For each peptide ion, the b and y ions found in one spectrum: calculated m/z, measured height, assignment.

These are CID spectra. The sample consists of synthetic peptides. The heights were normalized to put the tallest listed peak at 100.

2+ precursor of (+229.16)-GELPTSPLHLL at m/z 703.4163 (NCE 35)
382.245 5 y3
416.234 3 b2
529.318 6 b3
581.327 100 b9(2+)
592.382 6 y5
637.869 79 b10(2+)
679.414 2 y6
727.419 3 b5
814.451 14 b6
877.514 2 y8
990.598 1 y9
1024.588 33 b8

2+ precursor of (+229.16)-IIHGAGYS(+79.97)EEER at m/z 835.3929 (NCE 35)
304.162 22 y2
343.254 27 b1
433.204 16 y3
446.658 4 y6(2+)
456.338 36 b2
475.169 7 y7(2+)
510.687 3 y8(2+)
539.198 2 y9(2+)
554.773 3 b8(2+)
562.247 27 y4
593.397 40 b3
607.727 2 y10(2+)
619.294 9 b9(2+)
650.419 16 b4
664.269 11 y11(2+)
683.816 4 b10(2+)
721.456 24 b5
729.245 6 y5
748.337 11 b11(2+)
778.477 100 b6
892.308 3 y6
941.541 11 b7
949.330 14 y7
1020.367 11 y8
1077.388 16 y9
1108.539 5 b8
1214.447 13 y10
1237.582 5 b9
1327.531 13 y11
1366.624 17 b10
1495.667 16 b11

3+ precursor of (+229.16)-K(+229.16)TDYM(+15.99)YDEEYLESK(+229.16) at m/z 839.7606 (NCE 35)
376.276 20 y1
402.255 60 b3(2+)
463.308 50 y2
483.787 5 b4(2+)
557.304 10 b5(2+)
592.350 90 y3
638.836 10 b6(2+)
696.349 80 b7(2+)
705.434 65 y4
760.871 20 b8(2+)
803.503 20 b3
825.392 70 b9(2+)
868.498 50 y5
906.924 100 b10(2+)
963.466 40 b11(2+)
997.540 20 y6
1027.987 35 b12(2+)
1071.503 15 b13(2+)
1126.583 35 y7
1241.610 5 y8
1404.673 5 y9
1520.734 10 b8
1714.772 10 y11

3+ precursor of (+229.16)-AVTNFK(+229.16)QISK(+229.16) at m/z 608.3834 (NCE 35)
301.207 32 b1
376.276 40 y1
400.276 28 b2
463.308 81 y2
501.323 14 b3
531.358 33 y5(2+)
560.350 96 b6(2+)
576.392 82 y3
604.892 4 y6(2+)
615.366 14 b4
624.379 40 b7(2+)
661.913 21 y7(2+)
680.921 68 b8(2+)
704.450 44 y4
712.437 93 y8(2+)
724.437 54 b9(2+)
762.435 100 b5
1061.708 21 y5
1247.751 4 b7
1360.835 4 b8

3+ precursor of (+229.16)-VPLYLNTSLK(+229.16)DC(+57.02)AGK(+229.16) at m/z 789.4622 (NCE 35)
329.239 24 b1
376.276 3 y1
433.297 3 y2
504.334 3 y3
539.375 2 b3
568.829 4 y6(2+)
625.371 3 y7(2+)
664.365 16 y4
668.887 6 y8(2+)
702.439 4 b4
719.410 4 y9(2+)
776.432 4 y10(2+)
779.392 5 y5
794.497 2 b10(2+)
815.523 3 b5
832.974 6 y11(2+)
852.011 12 b11(2+)
914.506 11 y12(2+)
929.566 1 b6
932.026 2 b12(2+)
967.545 2 b13(2+)
971.048 1 y13(2+)
996.055 3 b14(2+)
1019.574 100 y14(2+)
1030.613 1 b7
1136.650 3 y6
1249.734 1 y7
1336.766 2 y8
1551.856 1 y10

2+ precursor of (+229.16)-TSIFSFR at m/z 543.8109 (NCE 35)
175.119 33 y1
322.187 12 y2
331.218 26 b1
409.219 12 y3
418.250 19 b2
531.334 71 b3
556.288 16 y4
669.372 14 y5
678.402 81 b4
756.404 48 y6
765.434 100 b5
912.503 50 b6

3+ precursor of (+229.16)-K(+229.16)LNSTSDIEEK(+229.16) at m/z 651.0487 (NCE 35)
294.218 2 b1(2+)
350.760 2 b2(2+)
376.276 10 y1
407.781 7 b3(2+)
431.740 1 y5(2+)
451.297 7 b4(2+)
501.821 8 b5(2+)
505.318 14 y2
545.337 7 b6(2+)
587.428 7 b1
602.851 100 b7(2+)
626.317 2 y9(2+)
634.361 21 y3
659.393 6 b8(2+)
723.914 22 b9(2+)
747.445 24 y4
788.435 12 b10(2+)
814.555 1 b3
862.472 5 y5
901.587 1 b4
949.504 7 y6
1050.552 3 y7
1137.584 2 y8
1204.694 3 b7

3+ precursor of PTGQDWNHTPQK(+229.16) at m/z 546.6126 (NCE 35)
199.108 8 b2
252.671 1 y2(2+)
256.129 2 b3
301.197 40 y3(2+)
351.721 8 y4(2+)
376.276 22 y1
384.188 6 b4
420.250 6 y5(2+)
468.702 24 b8(2+)
477.272 7 y6(2+)
499.215 27 b5
504.334 10 y2
519.225 84 b9(2+)
567.752 2 b10(2+)
570.312 16 y7(2+)
601.387 100 y3
627.825 12 y8(2+)
631.781 3 b11(2+)
685.294 5 b6
691.854 5 y9(2+)
702.435 13 y4
720.365 67 y10(2+)
770.889 31 y11(2+)
799.337 3 b7
839.494 5 y5
936.396 8 b8
1037.443 9 b9

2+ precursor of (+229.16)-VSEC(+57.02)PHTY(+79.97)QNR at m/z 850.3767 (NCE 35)
329.239 5 b1
416.271 3 b2
545.313 10 b3
642.270 1 b8(2+)
660.250 5 y4
686.261 2 y10(2+)
705.344 14 b4
706.299 6 b9(2+)
761.298 5 y5
763.321 7 b10(2+)
802.397 100 b5
898.357 2 y6
939.456 3 b6
995.409 13 y7
1040.503 1 b7
1155.440 3 y8
1371.515 5 y10
1411.591 1 b9
1525.634 4 b10

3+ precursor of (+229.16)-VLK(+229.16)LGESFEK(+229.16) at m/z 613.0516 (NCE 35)
326.697 1 y3(2+)
329.239 19 b1
376.276 52 y1
400.294 36 b3(2+)
434.734 1 y5(2+)
442.323 24 b2
456.836 33 b4(2+)
463.245 4 y6(2+)
485.347 23 b5(2+)
505.318 29 y2
519.787 3 y7(2+)
549.868 70 b6(2+)
593.384 54 b7(2+)
652.387 33 y3
666.918 24 b8(2+)
698.416 33 y8(2+)
731.440 50 b9(2+)
739.419 63 y4
754.958 100 y9(2+)
799.581 8 b3
868.461 9 y5
912.665 5 b4
925.483 29 y6
969.686 2 b5
1038.567 16 y7
1098.729 3 b6
1185.761 1 b7
1332.829 2 b8
1461.872 1 b9

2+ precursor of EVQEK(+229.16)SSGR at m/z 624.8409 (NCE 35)
175.119 1 y1
229.118 5 b2
232.140 2 y2
319.172 3 y3
357.177 3 b3
382.235 65 y5(2+)
406.204 9 y4
422.242 2 b5(2+)
446.756 11 y6(2+)
486.219 1 b4
509.274 4 b7(2+)
510.785 26 y7(2+)
537.785 2 b8(2+)
560.320 100 y8(2+)
763.462 7 y5
843.477 10 b5
892.505 5 y6
930.509 7 b6
1017.541 6 b7
1020.564 4 y7
1074.563 21 b8

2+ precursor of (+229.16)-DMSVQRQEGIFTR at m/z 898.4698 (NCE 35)
345.197 3 b1
423.235 1 y3
563.270 2 b3
593.341 13 y5
602.303 2 b8(2+)
630.814 1 b9(2+)
662.338 1 b4
687.356 2 b10(2+)
722.383 2 y6
726.375 100 y12(2+)
760.890 3 b11(2+)
790.397 2 b5
811.414 4 b12(2+)
850.442 5 y7
946.498 2 b6
1074.556 2 b7
1203.599 9 b8
1373.704 1 b10
1621.821 3 b12

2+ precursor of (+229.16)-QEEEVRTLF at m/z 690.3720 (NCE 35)
279.170 2 y2
358.229 15 b1
487.271 24 b2
500.767 43 b6(2+)
511.761 2 y8(2+)
536.319 5 y4
551.291 20 b7(2+)
607.833 23 b8(2+)
616.314 64 b3
635.388 97 y5
745.357 100 b4
764.430 16 y6
844.425 17 b5
893.473 19 y7
1022.515 16 y8

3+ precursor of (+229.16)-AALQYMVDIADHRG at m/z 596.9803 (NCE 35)
185.103 2 y3(2+)
232.140 3 y2
242.617 1 y4(2+)
278.135 3 y5(2+)
301.207 2 b1
334.677 14 y6(2+)
369.199 64 y3
372.244 8 b2
392.191 11 y7(2+)
441.725 15 y8(2+)
484.226 29 y4
485.328 27 b3
507.245 13 y9(2+)
555.263 59 y5
588.777 8 y10(2+)
613.387 82 b4
668.347 28 y6
744.867 5 y13(2+)
776.450 100 b5
779.400 7 b12(2+)
783.374 88 y7
882.443 44 y8
907.491 41 b6
1006.559 7 b7
1013.483 9 y9
1121.586 22 b8
1176.547 3 y10
1420.734 2 b11